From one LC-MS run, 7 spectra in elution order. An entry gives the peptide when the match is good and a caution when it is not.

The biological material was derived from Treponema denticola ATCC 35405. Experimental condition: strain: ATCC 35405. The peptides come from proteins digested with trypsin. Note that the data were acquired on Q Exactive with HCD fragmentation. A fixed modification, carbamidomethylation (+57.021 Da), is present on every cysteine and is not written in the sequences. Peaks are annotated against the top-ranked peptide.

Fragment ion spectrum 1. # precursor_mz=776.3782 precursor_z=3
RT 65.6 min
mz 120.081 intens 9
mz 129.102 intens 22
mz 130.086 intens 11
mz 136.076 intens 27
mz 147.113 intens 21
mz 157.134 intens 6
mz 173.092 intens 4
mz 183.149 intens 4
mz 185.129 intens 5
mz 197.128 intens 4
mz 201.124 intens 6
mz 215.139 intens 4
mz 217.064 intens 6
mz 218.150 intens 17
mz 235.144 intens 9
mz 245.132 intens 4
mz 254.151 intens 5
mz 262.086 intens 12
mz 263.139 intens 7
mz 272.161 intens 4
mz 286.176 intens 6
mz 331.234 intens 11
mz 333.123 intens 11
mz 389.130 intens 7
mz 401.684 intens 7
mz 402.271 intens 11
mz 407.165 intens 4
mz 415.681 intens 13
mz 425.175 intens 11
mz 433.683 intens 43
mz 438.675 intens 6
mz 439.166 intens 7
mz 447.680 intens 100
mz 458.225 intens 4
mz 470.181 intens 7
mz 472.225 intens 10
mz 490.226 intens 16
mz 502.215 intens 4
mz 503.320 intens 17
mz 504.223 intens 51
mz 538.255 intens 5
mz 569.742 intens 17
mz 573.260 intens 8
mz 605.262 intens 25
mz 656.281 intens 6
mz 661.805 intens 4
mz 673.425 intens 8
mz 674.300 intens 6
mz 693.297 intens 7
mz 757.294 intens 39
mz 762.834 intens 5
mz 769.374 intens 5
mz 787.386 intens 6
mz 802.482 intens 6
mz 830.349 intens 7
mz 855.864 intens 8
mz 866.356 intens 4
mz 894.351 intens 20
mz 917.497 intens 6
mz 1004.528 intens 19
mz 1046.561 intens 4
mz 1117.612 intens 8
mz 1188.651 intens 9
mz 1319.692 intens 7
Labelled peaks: y1 (147.113), y2 (218.150), y3 (331.234), y4 (402.271), y5 (503.320), y7 (673.425), y9 (917.497), y10 (1004.528), y11 (1117.612), y12 (1188.651), y13 (1319.692), b2 (262.086), b3 (333.123), b4 (470.181), b7 (757.294), b8 (894.351), b8²⁺ (447.680), b9²⁺ (504.223), b10²⁺ (569.742), b11²⁺ (605.262), b12²⁺ (661.805), b14²⁺ (762.834), b16²⁺ (855.864), y1-H2O (129.102), y1-NH3 (130.086), y2-NH3 (201.124), b7-CH4SO (693.297), b8-H2O²⁺ (438.675), b8-NH3²⁺ (439.166), a8 (866.356), int(AI-CO) (157.134), int(TA) (173.092), int(AI) (185.129), int(IT-H2O) (197.128), int(IT) (215.139), int(LM) (245.132), int(AIS-H2O) (254.151), int(AIS) (272.161), int(ITA) (286.176), int(SDEG) (389.130)
Proposed peptide: M(ox)NAHSAEHLMAISDEGITALAK with an M+1 precursor
Posterior probability: 0.99
PTMs: oxidation on M1
Protein match: Imidazolonepropionase (hutI, Q73RN8)
Taxon: Treponema denticola

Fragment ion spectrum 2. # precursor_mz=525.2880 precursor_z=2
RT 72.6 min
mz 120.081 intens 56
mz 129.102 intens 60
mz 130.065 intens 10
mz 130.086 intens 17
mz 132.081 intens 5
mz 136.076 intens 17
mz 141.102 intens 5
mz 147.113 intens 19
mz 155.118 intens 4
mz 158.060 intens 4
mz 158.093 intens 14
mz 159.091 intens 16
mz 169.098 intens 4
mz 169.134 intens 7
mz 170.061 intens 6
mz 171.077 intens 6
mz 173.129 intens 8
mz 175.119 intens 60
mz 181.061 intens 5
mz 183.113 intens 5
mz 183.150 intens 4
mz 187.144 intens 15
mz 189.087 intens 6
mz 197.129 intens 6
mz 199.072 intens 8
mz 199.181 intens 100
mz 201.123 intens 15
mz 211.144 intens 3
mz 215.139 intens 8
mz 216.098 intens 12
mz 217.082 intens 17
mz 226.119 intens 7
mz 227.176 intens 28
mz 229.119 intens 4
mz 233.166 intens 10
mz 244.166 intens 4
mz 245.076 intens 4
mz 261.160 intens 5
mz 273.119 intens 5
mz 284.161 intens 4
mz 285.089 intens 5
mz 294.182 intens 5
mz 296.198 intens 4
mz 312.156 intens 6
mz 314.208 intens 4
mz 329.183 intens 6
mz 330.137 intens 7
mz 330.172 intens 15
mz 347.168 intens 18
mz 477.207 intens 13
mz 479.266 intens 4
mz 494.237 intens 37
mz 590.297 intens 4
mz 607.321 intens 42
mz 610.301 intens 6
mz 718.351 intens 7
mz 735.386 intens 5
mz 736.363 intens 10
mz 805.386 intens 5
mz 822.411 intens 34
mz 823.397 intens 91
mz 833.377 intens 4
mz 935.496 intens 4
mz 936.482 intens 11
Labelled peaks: y1 (175.119), y3 (347.168), y4 (494.237), y5 (607.321), y6 (736.363), y7 (823.397), y8 (936.482), b2 (227.176), b3 (314.208), y1-NH3 (158.093), y2-NH3 (273.119), y3-NH3 (330.137), y4-NH3 (477.207), y5-NH3 (590.297), y6-H2O (718.351), y7-H2O (805.386), b3-H2O (296.198), a2 (199.181), int(LS-CO) (173.129), int(LS-H2O) (183.113), int(SQ(deam)-CO) (189.087), int(SQ(deam)-H2O) (199.072), int(LS) (201.123), int(SQ(deam)) (217.082), int(LF-CO) (233.166), int(LF) (261.160), immonium F (120.081)
Proposed peptide: LLSQ(deam)LFGDR
Posterior probability: 0.95
PTMs: deamidation on Q4
Mass error: +5.8 ppm
Protein match: Pyruvate ferredoxin/flavodoxin oxidoreductase family protein (TDE_0665, Q73PY0)
Taxon: Treponema denticola

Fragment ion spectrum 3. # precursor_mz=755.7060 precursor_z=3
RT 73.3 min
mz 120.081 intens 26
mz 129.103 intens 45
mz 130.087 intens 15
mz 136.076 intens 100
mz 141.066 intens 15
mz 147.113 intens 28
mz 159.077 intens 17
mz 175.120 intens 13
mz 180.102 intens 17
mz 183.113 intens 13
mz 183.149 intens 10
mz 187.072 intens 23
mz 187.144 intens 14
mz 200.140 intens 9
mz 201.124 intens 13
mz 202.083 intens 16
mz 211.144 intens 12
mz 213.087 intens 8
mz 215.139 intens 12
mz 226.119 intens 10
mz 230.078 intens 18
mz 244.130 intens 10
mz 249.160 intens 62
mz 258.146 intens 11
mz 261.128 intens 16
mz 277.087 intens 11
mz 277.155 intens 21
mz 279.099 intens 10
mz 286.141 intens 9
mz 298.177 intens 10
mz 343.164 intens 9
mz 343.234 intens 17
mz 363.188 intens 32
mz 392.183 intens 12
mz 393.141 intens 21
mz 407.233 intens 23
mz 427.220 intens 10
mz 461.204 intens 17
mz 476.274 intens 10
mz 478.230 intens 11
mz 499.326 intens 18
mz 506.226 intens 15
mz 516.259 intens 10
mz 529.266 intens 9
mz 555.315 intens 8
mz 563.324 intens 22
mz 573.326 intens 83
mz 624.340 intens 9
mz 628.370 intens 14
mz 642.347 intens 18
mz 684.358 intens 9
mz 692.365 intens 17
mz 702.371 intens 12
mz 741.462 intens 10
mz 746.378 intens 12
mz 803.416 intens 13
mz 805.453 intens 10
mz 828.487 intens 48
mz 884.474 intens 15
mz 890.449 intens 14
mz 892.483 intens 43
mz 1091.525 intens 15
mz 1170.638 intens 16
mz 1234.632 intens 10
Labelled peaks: y1 (147.113), y3 (363.188), y4 (476.274), y5 (573.326), y6 (702.371), y7 (803.416), y8 (890.449), y10 (1091.525), b2 (187.072), b3 (286.141), b5 (529.266), b6 (642.347), b8 (884.474), b9²⁺ (516.259), y1-H2O (129.103), y1-NH3 (130.087), y5-H2O (555.315), y6-H2O (684.358), b6-H2O (624.340), a2 (159.077), a3 (258.146), int(PLS) (298.177), int(EPLS) (427.220), int(IEM(ox)A) (461.204)
Proposed peptide: ADVDKLIEM(ox)AASNSTEPLSEK with an M+1 precursor
Posterior probability: 0.99
PTMs: oxidation on M9
Protein match: Protein translocase subunit SecD (secD, Q73PW4)
Taxon: Treponema denticola

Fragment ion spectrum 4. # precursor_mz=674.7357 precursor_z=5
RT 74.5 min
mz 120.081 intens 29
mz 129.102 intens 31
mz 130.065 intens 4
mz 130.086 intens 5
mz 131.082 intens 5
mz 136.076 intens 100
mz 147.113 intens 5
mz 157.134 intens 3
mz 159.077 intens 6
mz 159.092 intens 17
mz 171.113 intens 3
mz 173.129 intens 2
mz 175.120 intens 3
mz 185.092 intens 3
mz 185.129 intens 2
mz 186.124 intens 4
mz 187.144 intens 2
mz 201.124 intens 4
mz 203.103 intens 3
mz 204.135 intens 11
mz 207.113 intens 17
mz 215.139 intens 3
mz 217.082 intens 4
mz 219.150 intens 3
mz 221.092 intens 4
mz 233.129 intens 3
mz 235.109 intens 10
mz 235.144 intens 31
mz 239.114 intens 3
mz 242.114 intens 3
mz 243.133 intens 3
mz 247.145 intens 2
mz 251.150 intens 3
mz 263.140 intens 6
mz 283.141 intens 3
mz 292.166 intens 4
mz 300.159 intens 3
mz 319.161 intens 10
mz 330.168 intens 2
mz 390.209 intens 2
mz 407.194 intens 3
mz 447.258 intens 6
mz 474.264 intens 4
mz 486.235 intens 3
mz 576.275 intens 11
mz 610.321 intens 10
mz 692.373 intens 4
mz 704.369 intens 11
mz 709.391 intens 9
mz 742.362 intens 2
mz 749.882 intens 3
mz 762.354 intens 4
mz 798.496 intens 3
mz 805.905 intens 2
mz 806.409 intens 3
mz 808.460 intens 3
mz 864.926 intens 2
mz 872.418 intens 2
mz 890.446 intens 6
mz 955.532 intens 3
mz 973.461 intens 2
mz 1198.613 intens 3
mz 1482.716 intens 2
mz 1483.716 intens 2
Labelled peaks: y1 (147.113), y2 (204.135), y3 (319.161), y4 (447.258), y5 (610.321), y6 (709.391), y7 (808.460), y8 (955.532), y10 (1198.613), y12²⁺ (692.373), y13²⁺ (749.882), y15²⁺ (864.926), b2 (263.140), b10²⁺ (576.275), y1-H2O (129.102), y1-NH3 (130.086), y2-H2O (186.124), a2 (235.144), a3 (292.166), int(GT-CO) (131.082), int(GT) (159.077), int(VT-CO) (173.129), int(TT-H2O) (185.092), int(VT) (201.124), int(TT) (203.103), int(IE-CO) (215.139), int(TD) (217.082), int(FV-CO) (219.150), int(YG) (221.092), int(TH) (239.114), int(IE) (243.133), int(FV) (247.145), int(HI) (251.150), int(TDL) (330.168), int(YKD) (407.194), immonium F (120.081), immonium Y (136.076)
Proposed peptide: VYGTTDLYTHIEFVTEDGKNEFVVYKDGK with an M+2 precursor
Posterior probability: 0.99
PTMs: none
Protein match: Hemin-binding protein B (hbpB, Q73L11)
Taxon: Treponema denticola

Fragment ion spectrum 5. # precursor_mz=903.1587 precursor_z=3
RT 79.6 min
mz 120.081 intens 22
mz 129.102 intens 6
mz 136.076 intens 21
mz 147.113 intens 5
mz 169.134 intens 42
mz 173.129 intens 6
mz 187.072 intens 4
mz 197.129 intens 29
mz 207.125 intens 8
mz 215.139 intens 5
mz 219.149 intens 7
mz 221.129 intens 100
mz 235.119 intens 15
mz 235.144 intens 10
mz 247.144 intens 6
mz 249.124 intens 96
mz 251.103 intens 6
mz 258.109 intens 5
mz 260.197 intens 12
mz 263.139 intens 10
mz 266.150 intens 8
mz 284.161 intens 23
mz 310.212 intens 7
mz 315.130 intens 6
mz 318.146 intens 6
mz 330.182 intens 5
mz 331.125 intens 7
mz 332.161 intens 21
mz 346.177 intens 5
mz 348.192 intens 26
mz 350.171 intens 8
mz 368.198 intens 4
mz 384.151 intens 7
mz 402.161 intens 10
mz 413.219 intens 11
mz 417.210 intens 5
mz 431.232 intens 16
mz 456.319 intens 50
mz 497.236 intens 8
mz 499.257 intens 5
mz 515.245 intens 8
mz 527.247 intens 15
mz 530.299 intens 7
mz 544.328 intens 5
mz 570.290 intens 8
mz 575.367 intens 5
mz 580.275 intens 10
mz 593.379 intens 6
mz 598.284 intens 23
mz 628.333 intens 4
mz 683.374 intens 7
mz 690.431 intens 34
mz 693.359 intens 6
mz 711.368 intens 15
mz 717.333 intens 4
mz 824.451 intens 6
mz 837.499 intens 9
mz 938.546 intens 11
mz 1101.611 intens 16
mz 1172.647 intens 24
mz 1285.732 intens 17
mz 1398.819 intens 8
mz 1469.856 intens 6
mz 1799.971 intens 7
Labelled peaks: y1 (147.113), y2 (260.197), y4 (456.319), y5 (593.379), y6 (690.431), y7 (837.499), y8 (938.546), y9 (1101.611), y10 (1172.647), y11 (1285.732), y12 (1398.819), y13 (1469.856), y17 (1799.971), b2 (249.124), b3 (348.192), b5 (598.284), b6 (711.368), y1-H2O (129.102), b3-H2O (330.182), b5-H2O (580.275), b6-H2O (693.359), a2 (221.129), a5 (570.290), a6 (683.374), int(PV-CO) (169.134), int(GE) (187.072), int(PV) (197.129), int(PH-CO) (207.125), int(FV-CO) (219.149), int(PH) (235.119), int(VY-CO) (235.144), int(FV) (247.144), int(YS) (251.103), int(GEA) (258.109), int(VY) (263.139), int(PVS-H2O) (266.150), int(PVS) (284.161), int(IPV) (310.212), int(GGEA) (315.130), int(SGGE) (331.125), int(VYS-H2O) (332.161), int(TFP) (346.177), int(VYS) (350.171), int(PVSGGE) (527.247), int(PHPVL) (544.328), immonium F (120.081), immonium Y (136.076)
Proposed peptide: TFVYSIPVSGGEALLAYTFPHPVLK with an M+1 precursor
Posterior probability: 0.99
PTMs: none
Protein match: Peptidase S9 prolyl oligopeptidase catalytic domain-containing protein (TDE_0100, Q73RI8)
Taxon: Treponema denticola

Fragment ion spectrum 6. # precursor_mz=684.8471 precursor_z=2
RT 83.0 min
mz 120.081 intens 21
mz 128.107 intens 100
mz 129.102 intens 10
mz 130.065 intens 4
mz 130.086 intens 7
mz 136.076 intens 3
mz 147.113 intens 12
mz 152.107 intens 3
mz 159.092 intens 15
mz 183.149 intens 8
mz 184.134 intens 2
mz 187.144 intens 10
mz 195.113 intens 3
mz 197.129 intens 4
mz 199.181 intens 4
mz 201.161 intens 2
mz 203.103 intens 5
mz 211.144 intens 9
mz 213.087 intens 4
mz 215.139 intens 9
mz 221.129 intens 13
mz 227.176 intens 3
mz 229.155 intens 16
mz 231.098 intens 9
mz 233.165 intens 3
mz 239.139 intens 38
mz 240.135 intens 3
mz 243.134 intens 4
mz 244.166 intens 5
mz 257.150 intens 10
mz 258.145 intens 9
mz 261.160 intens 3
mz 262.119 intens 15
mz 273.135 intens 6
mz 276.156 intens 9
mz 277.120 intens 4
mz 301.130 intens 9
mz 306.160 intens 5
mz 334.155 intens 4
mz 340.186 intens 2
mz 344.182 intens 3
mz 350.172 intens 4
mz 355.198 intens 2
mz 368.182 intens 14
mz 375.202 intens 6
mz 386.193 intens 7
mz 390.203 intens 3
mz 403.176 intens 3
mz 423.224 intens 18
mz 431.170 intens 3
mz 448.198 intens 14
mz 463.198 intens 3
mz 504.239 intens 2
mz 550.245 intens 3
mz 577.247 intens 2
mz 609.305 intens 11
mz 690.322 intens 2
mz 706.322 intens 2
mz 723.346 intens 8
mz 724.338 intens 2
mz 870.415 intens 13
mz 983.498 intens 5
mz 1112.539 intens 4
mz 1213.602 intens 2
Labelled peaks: y1 (147.113), y2 (276.156), y3 (423.224), y4 (609.305), y5 (723.346), y6 (870.415), y7 (983.498), y8 (1112.539), b2 (257.150), b3 (386.193), y1-H2O (129.102), y1-NH3 (130.086), y2-H2O (258.145), y5-NH3 (706.322), b2-H2O (239.139), b3-H2O (368.182), a1 (128.107), a2 (229.155), int(TE-CO) (203.103), int(TE-H2O) (213.087), int(EI-CO) (215.139), int(TE) (231.098), int(IF-CO) (233.165), int(EI) (243.134), int(IF) (261.160), int(FN) (262.119), int(NW-CO) (273.135), int(FE) (277.120), int(NW) (301.130), int(WF-CO) (306.160), int(WF) (334.155), int(TEI) (344.182), int(IFN) (375.202), int(EIF) (390.203), int(FNW) (448.198), int(WFE) (463.198), immonium F (120.081), immonium W (159.092)
Proposed peptide: (ac)-LTEIFNWFEK
Posterior probability: 0.90
PTMs: acetylation on the N-terminus
Mass error: +2.6 ppm
Protein match: Peptidase S9 prolyl oligopeptidase catalytic domain-containing protein (TDE_0100, Q73RI8)
Taxon: Treponema denticola

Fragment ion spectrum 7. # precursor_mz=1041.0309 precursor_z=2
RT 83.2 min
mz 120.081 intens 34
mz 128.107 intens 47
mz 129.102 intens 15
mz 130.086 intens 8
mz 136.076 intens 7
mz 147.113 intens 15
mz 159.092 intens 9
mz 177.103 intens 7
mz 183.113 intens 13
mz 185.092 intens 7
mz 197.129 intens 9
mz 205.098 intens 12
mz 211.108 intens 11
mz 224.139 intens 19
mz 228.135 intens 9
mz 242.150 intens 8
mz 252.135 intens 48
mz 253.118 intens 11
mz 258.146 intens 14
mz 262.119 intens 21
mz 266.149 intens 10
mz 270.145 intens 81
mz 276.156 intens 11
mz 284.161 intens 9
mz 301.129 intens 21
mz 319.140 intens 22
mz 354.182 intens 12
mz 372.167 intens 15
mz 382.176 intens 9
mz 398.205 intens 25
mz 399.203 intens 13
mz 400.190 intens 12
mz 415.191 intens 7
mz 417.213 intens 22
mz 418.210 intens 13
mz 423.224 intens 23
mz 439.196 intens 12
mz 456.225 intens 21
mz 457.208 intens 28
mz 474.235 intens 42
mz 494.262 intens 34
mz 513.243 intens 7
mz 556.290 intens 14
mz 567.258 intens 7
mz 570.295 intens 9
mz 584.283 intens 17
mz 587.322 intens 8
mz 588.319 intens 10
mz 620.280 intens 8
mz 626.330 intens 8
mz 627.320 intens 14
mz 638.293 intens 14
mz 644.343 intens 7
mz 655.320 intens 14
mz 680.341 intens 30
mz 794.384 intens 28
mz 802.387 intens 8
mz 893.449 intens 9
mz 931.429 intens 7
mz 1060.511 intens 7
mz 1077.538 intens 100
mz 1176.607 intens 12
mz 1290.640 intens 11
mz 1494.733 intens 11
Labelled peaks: y1 (147.113), y2 (276.156), y3 (423.224), y4 (494.262), y5 (680.341), y6 (794.384), y7 (893.449), y9 (1077.538), y10 (1176.607), y11 (1290.640), y13 (1494.733), b2 (270.145), b3 (417.213), b4 (474.235), b5 (587.322), b6 (644.343), y1-H2O (129.102), y1-NH3 (130.086), y2-H2O (258.146), y9-NH3 (1060.511), b2-H2O (252.135), b2-NH3 (253.118), b3-H2O (399.203), b3-NH3 (400.190), b4-H2O (456.225), b4-NH3 (457.208), b5-NH3 (570.295), b6-H2O (626.330), b6-NH3 (627.320), a1 (128.107), a2 (242.150), int(FG-CO) (177.103), int(PS) (185.092), int(VP) (197.129), int(FG) (205.098), int(GLG) (228.135), int(NF) (262.119), int(VPS-H2O) (266.149), int(VPS) (284.161), int(NW) (301.129), int(NFG) (319.140), int(NWA) (372.167), int(NVPS) (398.205), int(GFNV) (418.210), int(PSVNW) (584.283), int(PSVNWA) (655.320), immonium F (120.081), immonium W (159.092)
Proposed peptide: (ac)-LNFGLGFNVPSVNWAFEK
Posterior probability: 0.50